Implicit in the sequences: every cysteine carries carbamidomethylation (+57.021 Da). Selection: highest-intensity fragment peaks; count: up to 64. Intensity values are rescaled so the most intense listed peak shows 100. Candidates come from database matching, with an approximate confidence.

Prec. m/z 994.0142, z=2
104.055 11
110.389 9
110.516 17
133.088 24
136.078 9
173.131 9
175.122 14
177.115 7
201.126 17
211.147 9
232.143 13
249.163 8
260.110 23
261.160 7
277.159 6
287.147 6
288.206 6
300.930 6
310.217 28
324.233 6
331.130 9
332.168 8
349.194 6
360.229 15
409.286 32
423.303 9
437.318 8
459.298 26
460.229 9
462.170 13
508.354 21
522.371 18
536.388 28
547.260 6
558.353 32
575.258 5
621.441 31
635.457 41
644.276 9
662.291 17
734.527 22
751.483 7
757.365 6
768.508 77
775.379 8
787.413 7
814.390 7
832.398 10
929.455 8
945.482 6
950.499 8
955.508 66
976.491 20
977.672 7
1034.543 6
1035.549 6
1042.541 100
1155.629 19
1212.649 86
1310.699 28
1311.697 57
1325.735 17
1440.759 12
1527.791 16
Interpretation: SLMQSDIGISPANDGNVIR
Probability: 99%
PTMs: none | Chemical formula: C82H139N25O30S | Theoretical neutral mass: 1985.9840 Da | Error: +15.0 ppm | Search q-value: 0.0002 | Source protein: Ribosome-recycling factor (frr, A0A2R8A0F8) | Location: 81-99 | Species: Carnobacterium divergens | Precursor neutral mass: 1986.014 Da | Order taken from the database: P11-A12, N13-V17
Peaks accounted for:
104.055 11 M immonium
110.389 9 unknown
110.516 17 unknown
133.088 24 unknown
136.078 9 unknown
173.131 9 a2
175.122 14 y1
177.115 7 unknown
201.126 17 b2
211.147 9 unknown
232.143 13 unknown
249.163 8 unknown
260.110 23 int MQ
261.160 7 unknown
277.159 6 unknown
287.147 6 unknown
288.206 6 y2
300.930 6 unknown
310.217 28 unknown
324.233 6 unknown
331.130 9 int QSD
332.168 8 b3
349.194 6 unknown
360.229 15 unknown
409.286 32 unknown
423.303 9 unknown
437.318 8 unknown
459.298 26 unknown
460.229 9 b4
462.170 13 int MQSD
508.354 21 unknown
522.371 18 unknown
536.388 28 unknown
547.260 6 b5
558.353 32 unknown
575.258 5 unknown
621.441 31 unknown
635.457 41 unknown
644.276 9 b6-H2O
662.291 17 b6
734.527 22 unknown
751.483 7 unknown
757.365 6 b7-H2O
768.508 77 unknown
775.379 8 b7
787.413 7 y7
814.390 7 b8-H2O
832.398 10 b8
929.455 8 unknown
945.482 6 b9
950.499 8 y18++
955.508 66 y9
976.491 20 unknown
977.672 7 unknown
1034.543 6 unknown
1035.549 6 unknown
1042.541 100 y10
1155.629 19 y11
1212.649 86 y12
1310.699 28 unknown
1311.697 57 unknown
1325.735 17 y13
1440.759 12 y14
1527.791 16 y15

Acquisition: The proteins were cleaved with trypsin. Acquired on Q Exactive HF-X with HCD.